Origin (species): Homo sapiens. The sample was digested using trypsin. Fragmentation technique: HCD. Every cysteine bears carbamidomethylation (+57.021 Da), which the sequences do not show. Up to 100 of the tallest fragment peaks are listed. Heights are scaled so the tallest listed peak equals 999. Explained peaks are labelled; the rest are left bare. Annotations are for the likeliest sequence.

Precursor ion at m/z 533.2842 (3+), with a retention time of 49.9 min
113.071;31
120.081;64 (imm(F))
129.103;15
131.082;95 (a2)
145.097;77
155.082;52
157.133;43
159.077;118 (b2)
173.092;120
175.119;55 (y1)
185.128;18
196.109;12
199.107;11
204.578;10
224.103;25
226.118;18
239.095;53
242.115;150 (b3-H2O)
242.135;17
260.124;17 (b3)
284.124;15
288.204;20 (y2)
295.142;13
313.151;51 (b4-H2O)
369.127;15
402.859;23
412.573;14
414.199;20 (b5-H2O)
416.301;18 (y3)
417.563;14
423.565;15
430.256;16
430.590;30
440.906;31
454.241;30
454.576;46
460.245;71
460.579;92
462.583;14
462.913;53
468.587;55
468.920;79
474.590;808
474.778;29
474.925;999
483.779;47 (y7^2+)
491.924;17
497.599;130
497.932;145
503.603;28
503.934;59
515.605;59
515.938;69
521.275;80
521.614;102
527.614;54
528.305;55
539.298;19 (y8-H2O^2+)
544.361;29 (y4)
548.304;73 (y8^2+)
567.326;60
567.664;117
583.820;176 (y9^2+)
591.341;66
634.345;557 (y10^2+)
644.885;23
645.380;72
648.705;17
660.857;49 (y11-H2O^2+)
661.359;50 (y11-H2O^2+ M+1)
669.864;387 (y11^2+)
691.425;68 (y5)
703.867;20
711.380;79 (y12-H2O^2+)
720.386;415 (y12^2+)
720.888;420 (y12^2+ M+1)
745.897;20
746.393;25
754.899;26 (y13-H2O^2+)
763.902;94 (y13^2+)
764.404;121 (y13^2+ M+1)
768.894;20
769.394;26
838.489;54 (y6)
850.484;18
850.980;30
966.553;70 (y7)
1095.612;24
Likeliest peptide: ASTATAEQFFQKLR, confident
Modified residues: none; Calculated monoisotopic mass: 1596.8260 Da; Intensity explained: 44%; Protein: Protein kinase C-binding protein NELL2 (NELL2, Q99435); Location: 69-82; Species: Homo sapiens; Measured neutral mass: 1596.831 Da; Residues the ladder does not order: none